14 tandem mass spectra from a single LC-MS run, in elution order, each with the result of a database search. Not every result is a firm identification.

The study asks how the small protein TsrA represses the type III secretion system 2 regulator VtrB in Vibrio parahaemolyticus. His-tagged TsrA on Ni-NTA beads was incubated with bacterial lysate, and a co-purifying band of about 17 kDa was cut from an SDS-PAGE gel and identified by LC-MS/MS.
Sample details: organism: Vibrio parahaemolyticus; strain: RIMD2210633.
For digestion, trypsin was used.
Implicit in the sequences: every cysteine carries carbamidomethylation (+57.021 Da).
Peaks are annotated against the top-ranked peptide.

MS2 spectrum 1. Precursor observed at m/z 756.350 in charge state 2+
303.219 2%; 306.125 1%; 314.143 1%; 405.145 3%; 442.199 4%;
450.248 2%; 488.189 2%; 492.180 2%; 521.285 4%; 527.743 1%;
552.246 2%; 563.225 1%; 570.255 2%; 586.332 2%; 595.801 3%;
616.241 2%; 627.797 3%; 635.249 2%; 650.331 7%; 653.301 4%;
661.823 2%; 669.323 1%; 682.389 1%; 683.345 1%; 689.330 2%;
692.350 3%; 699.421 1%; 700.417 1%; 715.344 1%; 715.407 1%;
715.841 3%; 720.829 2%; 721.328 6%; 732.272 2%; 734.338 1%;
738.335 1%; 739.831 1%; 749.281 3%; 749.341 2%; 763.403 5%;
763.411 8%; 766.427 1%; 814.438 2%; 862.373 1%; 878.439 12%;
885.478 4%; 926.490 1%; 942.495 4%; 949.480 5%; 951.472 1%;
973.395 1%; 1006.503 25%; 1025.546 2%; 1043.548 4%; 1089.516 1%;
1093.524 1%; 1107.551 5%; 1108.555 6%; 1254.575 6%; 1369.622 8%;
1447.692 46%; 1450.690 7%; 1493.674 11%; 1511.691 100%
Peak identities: 303.219 = y2; 450.248 = y3; 521.285 = y4; 650.331 = y5; 763.411 = y6; 878.439 = y7; 949.480 = y8; 1006.503 = y9; 1107.551 = y10; 1254.575 = y11; 627.797 = y11^2; 1369.622 = y12; 720.829 = y13^2; 405.145 = b4; 749.281 = b8; 862.373 = b9; 586.332 = y5-64; 699.421 = y6-64; 885.478 = y8-64; 1043.548 = y10-64; 595.801 = y11-64^2; 488.189 = b5-18; 570.255 = b7-64; 616.241 = b7-18; 973.395 = b10-18; 1511.691 = prec; 1108.555 = y10 iso1
Proposed sequence: AADM[Oxidation]TGADIEAM[Oxidation]KR (99%)
Explained intensity: 62%
Order not fixed by the main ion series: K13-R14

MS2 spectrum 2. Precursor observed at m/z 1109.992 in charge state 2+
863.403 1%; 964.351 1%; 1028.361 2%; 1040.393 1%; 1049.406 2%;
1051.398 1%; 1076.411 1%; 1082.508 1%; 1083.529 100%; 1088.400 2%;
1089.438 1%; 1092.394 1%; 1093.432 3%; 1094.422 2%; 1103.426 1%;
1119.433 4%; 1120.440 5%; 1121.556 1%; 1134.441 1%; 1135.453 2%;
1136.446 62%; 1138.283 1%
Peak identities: 1083.529 = y10; 1136.446 = b10; 1119.433 = b10-17
Proposed sequence: KDGSYSM[Oxidation]YGMSVEGSTFPLF (35%); else KDGSYSMYGM[Oxidation]SVEGSTFPLF (20%); else other (45%)

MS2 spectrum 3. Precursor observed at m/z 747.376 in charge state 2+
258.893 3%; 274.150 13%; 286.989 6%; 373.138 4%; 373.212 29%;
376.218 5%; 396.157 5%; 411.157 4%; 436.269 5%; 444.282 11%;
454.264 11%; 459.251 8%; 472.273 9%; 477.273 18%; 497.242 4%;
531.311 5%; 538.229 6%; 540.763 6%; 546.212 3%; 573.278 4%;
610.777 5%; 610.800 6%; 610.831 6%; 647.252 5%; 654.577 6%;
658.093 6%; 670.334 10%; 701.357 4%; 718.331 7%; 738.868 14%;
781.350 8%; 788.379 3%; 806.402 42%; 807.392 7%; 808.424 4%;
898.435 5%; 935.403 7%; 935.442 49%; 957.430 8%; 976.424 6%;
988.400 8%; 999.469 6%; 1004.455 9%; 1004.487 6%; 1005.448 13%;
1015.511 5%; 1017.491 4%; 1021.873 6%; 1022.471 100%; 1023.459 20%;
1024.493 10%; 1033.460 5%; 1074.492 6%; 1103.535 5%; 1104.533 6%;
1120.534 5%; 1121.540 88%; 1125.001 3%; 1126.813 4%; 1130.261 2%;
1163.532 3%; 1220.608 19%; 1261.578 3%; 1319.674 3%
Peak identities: 376.218 = y4; 477.273 = y5; 806.402 = y8; 935.442 = y9; 1022.471 = y10; 1121.540 = y11; 1220.608 = y12; 610.800 = y12^2; 1319.674 = y13; 373.212 = b4; 472.273 = b5; 1017.491 = b10; 459.251 = y5-18; 701.357 = y7-18; 788.379 = y8-18; 1004.455 = y10-18; 1005.448 = y10-17; 1103.535 = y11-18; 1104.533 = y11-17; 454.264 = b5-18; 670.334 = b7-18; 999.469 = b10-18; 444.282 = a5; 738.868 = prec-17^2
Proposed sequence: SSVVVSESNQTAASK (99%)
Explained intensity: 67%
Order not fixed by the main ion series: S8-Q10, A12-K15

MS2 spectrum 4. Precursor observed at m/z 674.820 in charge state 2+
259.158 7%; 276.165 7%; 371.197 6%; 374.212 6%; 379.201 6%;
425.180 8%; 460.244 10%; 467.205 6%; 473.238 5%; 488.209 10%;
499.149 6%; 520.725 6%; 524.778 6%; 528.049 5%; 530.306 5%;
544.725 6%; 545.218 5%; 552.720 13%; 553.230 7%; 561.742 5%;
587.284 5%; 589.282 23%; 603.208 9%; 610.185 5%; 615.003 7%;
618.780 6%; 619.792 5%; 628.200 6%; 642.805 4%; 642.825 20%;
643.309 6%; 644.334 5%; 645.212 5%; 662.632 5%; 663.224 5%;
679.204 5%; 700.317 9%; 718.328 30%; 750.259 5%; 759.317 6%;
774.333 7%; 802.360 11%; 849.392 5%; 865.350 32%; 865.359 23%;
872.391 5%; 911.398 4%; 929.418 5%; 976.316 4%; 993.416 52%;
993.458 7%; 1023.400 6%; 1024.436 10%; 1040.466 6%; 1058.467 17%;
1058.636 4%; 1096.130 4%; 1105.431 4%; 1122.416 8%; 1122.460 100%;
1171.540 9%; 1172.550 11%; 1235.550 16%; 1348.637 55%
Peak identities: 460.244 = y4; 589.282 = y5; 718.328 = y6; 865.359 = y7; 993.416 = y8; 1122.460 = y9; 561.742 = y9^2; 1235.550 = y10; 700.317 = y6-18; 929.418 = y8-64; 488.209 = y8-18^2; 1058.467 = y9-64; 1105.431 = y9-17; 552.720 = y9-18^2; 553.230 = y9-17^2; 642.825 = prec-64^2; 1348.637 = prec
Proposed sequence: ILEQM[Oxidation]EESPEK (99%)
Explained intensity: 56%
Order not fixed by the main ion series: S8-K11

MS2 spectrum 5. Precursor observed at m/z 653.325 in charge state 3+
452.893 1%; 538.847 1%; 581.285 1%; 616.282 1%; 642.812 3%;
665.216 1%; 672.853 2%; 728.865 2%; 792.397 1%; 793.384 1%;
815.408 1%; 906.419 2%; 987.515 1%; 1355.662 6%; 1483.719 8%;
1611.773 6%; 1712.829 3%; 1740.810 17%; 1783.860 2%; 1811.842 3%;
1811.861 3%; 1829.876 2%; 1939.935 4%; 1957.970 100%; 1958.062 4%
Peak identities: 987.515 = y9; 642.812 = b11^2; 1355.662 = b12; 1483.719 = b13; 1611.773 = b14; 1740.810 = b15; 1811.861 = b16; 906.419 = b16^2; 792.397 = y14-18^2; 1783.860 = y16-18; 1712.829 = a15; 1957.970 = prec
Proposed sequence: REAEEAEREALAQQEAK (90%)
Explained intensity: 86%
Order not fixed by the main ion series: R1-R8, E9-L11

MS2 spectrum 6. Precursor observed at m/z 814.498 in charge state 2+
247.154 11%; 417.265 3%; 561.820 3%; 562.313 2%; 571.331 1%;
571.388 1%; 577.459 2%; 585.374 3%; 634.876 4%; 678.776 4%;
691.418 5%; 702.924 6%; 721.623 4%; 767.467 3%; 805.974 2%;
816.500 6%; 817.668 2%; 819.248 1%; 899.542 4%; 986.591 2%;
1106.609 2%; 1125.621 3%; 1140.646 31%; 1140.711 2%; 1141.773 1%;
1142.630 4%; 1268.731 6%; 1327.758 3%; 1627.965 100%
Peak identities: 417.265 = y3; 899.542 = y8; 986.591 = y9; 1140.646 = y11; 1268.731 = y12; 634.876 = y12^2; 691.418 = y13^2; 585.374 = b5; 561.820 = y11-18^2; 562.313 = y11-17^2; 805.974 = prec-17^2; 1627.965 = prec
Proposed sequence: VFIKPGSGNIVVNKR (99%)
Explained intensity: 74%
Order not fixed by the main ion series: V1-F2, G8-V12, N13-R15

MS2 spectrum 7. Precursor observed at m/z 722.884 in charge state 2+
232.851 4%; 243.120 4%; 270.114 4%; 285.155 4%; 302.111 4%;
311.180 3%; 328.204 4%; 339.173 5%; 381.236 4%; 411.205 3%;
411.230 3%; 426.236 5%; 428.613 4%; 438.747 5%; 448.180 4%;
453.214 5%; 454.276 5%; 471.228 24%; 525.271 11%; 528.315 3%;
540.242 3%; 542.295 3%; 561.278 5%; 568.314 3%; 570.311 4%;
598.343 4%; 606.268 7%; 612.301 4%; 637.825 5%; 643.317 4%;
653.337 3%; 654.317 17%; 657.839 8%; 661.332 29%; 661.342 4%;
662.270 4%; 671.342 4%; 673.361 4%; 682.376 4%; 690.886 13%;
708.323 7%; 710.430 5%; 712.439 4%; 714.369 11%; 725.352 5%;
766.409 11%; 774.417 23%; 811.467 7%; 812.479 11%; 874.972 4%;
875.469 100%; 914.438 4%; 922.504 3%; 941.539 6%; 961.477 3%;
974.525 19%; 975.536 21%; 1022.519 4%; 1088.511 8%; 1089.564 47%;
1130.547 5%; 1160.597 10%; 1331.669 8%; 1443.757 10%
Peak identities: 661.332 = y6; 774.417 = y7; 875.469 = y8; 974.525 = y9; 1089.564 = y10; 1160.597 = y11; 637.825 = y12^2; 1331.669 = y13; 285.155 = b3; 471.228 = b5; 671.342 = b7; 1130.547 = b11; 426.236 = y4-17; 811.467 = y8-64; 453.214 = b5-18; 653.337 = b7-18; 654.317 = b7-17; 766.409 = b8-18; 914.438 = b9-17; 714.369 = prec-17^2; 975.536 = y9 iso1
Proposed sequence: LGNADVTIM[Oxidation]AQAPK (99%)
Explained intensity: 63%
Order not fixed by the main ion series: M9-Q11, A12-K14

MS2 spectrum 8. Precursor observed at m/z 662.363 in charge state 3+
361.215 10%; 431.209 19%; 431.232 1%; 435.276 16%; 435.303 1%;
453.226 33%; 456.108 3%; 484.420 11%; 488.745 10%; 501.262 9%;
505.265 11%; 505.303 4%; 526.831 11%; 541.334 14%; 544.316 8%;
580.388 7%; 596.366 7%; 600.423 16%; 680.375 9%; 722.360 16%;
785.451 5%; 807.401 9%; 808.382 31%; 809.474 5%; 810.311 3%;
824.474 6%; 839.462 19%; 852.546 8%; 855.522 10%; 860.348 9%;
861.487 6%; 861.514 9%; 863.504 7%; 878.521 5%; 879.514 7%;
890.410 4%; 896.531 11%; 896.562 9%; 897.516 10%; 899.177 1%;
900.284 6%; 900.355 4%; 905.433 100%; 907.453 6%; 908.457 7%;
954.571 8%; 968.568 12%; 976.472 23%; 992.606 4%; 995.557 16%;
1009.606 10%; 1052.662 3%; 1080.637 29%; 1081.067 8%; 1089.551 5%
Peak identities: 505.265 = y4; 808.382 = y7; 905.433 = y8; 453.226 = y8^2; 976.472 = y9; 488.745 = y9^2; 1089.551 = y10; 580.388 = b5; 809.474 = b7; 896.531 = b8; 1009.606 = b9; 505.303 = b9^2; 1080.637 = b10; 807.401 = y15-17^2; 435.303 = b4-17; 878.521 = b8-18
Proposed sequence: IKLPQQTSLAPSSETTQR (90%)
Explained intensity: 47%
Order not fixed by the main ion series: I1-Q5, Q6-T7, S12-E14, T15-R18

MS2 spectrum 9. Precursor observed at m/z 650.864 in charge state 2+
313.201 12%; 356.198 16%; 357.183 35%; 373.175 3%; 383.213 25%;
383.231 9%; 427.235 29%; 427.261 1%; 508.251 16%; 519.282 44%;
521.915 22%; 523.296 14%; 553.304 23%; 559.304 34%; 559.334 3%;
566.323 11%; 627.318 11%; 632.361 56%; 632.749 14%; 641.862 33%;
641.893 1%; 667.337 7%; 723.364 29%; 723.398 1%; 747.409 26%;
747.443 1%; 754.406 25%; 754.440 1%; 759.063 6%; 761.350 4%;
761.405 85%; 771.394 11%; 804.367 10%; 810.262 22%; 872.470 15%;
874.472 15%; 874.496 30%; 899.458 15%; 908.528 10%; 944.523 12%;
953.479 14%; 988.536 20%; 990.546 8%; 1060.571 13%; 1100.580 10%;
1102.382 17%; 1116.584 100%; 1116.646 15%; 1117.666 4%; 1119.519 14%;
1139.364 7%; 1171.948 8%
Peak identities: 519.282 = y5; 632.361 = y6; 761.405 = y7; 874.496 = y8; 988.536 = y9; 1116.584 = y11; 427.235 = b5; 523.296 = b6-17; 641.862 = prec-18^2; 373.175 = internal-TEAA
Proposed sequence: ALGANLELTEAAK (99%)
Explained intensity: 43%
Order not fixed by the main ion series: A1-L2, G3-A4, T9-K13

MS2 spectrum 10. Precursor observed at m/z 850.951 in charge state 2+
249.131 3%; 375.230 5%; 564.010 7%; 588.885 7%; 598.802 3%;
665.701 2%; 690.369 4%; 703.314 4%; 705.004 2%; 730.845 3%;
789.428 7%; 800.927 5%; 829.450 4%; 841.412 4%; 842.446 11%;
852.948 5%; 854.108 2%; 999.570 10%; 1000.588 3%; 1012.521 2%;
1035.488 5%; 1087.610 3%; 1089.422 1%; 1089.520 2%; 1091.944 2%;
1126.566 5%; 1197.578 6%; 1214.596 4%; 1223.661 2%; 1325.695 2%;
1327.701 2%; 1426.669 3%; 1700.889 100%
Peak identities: 375.230 = y3; 690.369 = y6; 789.428 = y7; 999.570 = y9; 1223.661 = y11; 1126.566 = b10; 842.446 = prec-17^2; 1700.889 = prec
Proposed sequence: TFQTHSPIVDSIEVK (90%)
Explained intensity: 62%
Order not fixed by the main ion series: T1-T4, H5-S6, P7-I8, S11-I12, E13-K15

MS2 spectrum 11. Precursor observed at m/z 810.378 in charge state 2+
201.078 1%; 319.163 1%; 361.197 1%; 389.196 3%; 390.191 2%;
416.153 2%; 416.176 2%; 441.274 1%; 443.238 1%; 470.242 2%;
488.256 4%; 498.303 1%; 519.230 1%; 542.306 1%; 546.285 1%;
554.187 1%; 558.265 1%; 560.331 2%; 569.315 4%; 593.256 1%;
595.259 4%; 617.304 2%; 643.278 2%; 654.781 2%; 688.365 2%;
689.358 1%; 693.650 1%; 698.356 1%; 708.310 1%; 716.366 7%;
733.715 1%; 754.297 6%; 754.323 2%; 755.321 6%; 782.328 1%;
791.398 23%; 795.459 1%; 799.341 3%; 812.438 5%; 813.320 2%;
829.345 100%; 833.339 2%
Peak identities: no ion series assigned
Proposed sequence: unknown

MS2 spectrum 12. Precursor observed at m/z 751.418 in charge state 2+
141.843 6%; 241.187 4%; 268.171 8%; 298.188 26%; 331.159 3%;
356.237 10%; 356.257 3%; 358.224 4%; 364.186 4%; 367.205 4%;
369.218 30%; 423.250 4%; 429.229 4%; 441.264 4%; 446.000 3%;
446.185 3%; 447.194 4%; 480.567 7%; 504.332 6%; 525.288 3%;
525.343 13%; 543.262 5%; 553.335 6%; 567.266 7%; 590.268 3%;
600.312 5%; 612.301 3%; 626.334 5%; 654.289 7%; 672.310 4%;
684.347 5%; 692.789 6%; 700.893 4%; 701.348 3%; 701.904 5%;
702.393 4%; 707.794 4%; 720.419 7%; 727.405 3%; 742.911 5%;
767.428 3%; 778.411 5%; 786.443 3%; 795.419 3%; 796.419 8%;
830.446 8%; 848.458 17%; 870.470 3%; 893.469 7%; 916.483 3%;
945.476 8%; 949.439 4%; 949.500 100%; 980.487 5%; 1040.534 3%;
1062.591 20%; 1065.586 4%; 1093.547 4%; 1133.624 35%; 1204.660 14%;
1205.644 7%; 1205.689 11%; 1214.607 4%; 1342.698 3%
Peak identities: 848.458 = y7; 949.500 = y8; 1062.591 = y9; 1133.624 = y10; 1204.660 = y11; 369.218 = b4; 684.347 = y6-17; 830.446 = y7-18; 742.911 = prec-17^2
Proposed sequence: LPSAALTFTPRDGR (90%)
Explained intensity: 44%
Order not fixed by the main ion series: L1-S3, F8-R14

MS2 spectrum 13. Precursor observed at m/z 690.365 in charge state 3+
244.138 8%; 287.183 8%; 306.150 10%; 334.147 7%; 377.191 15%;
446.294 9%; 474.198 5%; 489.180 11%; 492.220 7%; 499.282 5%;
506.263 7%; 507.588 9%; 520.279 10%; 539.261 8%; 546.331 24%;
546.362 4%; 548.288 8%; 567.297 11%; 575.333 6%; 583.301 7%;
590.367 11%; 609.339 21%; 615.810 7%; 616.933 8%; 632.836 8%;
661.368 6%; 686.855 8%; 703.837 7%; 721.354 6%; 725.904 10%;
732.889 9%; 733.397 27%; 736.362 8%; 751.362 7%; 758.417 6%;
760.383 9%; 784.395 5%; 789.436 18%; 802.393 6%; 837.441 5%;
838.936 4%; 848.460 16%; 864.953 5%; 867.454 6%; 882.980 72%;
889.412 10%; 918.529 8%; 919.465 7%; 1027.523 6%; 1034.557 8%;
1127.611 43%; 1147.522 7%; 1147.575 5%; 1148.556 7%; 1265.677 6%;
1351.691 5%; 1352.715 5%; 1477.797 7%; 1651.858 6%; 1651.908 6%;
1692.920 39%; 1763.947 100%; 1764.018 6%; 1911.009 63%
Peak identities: 546.331 = y5; 661.368 = y6; 1127.611 = y10; 632.836 = y11^2; 1351.691 = y12; 732.889 = y13^2; 789.436 = y14^2; 1692.920 = y15; 1763.947 = y16; 1911.009 = y17; 306.150 = b3; 377.191 = b4; 492.220 = b5; 474.198 = b5-18
Proposed sequence: SAFADLLSHPQQIDTALNK (99%)
Explained intensity: 43%
Order not fixed by the main ion series: S1-A2, P10-I13, T15-K19

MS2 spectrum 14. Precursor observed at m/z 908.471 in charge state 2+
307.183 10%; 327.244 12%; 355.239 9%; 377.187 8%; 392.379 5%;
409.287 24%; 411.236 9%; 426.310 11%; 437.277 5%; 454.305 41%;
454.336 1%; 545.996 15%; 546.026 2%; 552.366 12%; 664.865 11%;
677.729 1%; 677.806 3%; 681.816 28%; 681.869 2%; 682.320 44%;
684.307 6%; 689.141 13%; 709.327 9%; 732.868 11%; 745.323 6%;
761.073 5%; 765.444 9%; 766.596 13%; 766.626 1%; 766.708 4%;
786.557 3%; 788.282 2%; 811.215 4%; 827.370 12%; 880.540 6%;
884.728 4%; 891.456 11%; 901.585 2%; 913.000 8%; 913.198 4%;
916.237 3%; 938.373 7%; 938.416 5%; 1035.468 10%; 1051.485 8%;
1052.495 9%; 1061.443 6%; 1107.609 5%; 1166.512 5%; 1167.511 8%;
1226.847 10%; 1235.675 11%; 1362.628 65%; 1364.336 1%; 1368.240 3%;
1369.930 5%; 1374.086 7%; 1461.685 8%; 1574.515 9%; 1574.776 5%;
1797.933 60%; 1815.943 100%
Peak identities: 709.327 = y6; 1051.485 = y9; 1166.512 = y10; 1362.628 = y12; 681.816 = y12^2; 1461.685 = y13; 1574.776 = y14; 355.239 = b3; 454.305 = b4; 765.444 = b7; 1107.609 = b10; 1235.675 = b11; 437.277 = b4-17; 327.244 = a3; 426.310 = a4; 682.320 = y12^2 iso1; 1052.495 = y9 iso1
Proposed sequence: QILVPVDLNDQGFSDR (90%)
Explained intensity: 39%
Order not fixed by the main ion series: Q1-I2, P5-V6, L8-D10, G12-R16